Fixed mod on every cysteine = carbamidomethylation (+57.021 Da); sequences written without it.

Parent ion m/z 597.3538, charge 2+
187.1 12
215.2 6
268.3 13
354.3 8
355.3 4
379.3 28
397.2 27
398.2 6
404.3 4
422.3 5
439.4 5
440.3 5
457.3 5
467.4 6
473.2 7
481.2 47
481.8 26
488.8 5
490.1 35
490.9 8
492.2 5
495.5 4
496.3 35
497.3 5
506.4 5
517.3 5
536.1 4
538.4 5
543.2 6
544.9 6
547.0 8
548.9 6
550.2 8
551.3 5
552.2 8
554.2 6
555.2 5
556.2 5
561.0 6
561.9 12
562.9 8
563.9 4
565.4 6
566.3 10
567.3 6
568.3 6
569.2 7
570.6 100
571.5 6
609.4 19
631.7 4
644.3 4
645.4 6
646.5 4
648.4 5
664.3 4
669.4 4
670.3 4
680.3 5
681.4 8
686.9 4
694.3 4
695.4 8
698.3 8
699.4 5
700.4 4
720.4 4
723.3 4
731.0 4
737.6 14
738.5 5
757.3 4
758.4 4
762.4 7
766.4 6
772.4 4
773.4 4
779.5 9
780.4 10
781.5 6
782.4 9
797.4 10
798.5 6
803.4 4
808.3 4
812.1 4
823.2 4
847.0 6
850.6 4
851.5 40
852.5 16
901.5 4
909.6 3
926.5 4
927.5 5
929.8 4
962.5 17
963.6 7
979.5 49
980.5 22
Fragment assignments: y(2) (268.3), y(3) (397.2), y(4) (496.3), y(5) (609.4), y(6) (737.6), y(7) (851.5), y(8) (979.5), y(8)++ (490.1), b(2) (215.2), b(4) (457.3), b(6) (698.3), b(7) (797.4), b(8) (926.5), y(3)-H2O (379.3), y(6)-NH3 (720.4), y(8)-NH3 (962.5), b(5)-NH3 (568.3), b(6)-NH3 (681.4), b(7)-NH3 (780.4), a(2) (187.1), y(3) isotope (398.2), y(4) isotope (497.3), y(6) isotope (738.5), b(7)-NH3 isotope (781.5), b(7) isotope (798.5), y(7) isotope (852.5), y(8)-NH3 isotope (963.6), y(8) isotope (980.5)
Suggested sequence: TLQNQLVELK[+8.0142], very strong, 99%
Mods: a heavy SILAC label on K10
Chemical formula: C46[13C]6H92N12[15N]2O17
Calculated monoisotopic mass: 1192.6907 Da
Precursor mass error: +2.0 ppm
Bond coverage: 7 of 9
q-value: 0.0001
Taxon: Homo sapiens
Observed mass: 1192.693 Da

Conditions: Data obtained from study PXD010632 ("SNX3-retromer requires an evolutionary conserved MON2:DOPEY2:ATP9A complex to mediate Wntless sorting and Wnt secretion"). The origin of the sample is Homo sapiens. The study identifies interaction partners of the retromer-associated sorting nexin SNX3 in human cells to understand how SNX3-retromer sorts the Wnt chaperone Wntless. GFP, GFP-SNX3 and GFP-SNX12 expressing RPE-1 cells were SILAC-labelled, immunoisolated with GFP traps, pooled and analysed together in one multiplexed LC-MS/MS dataset. Sample details: strain: RPE-1; material: cell lysate; extract: GFP nanotrap immunoprecipitation; silac channels: GFP (light), GFP-SNX3 (medium), GFP-SNX12 (heavy). Cleavage enzyme: trypsin. Tandem mass spectra were obtained on LTQ Orbitrap Velos by means of CID fragmentation. Fragment m/z values are accurate only to about 0.5.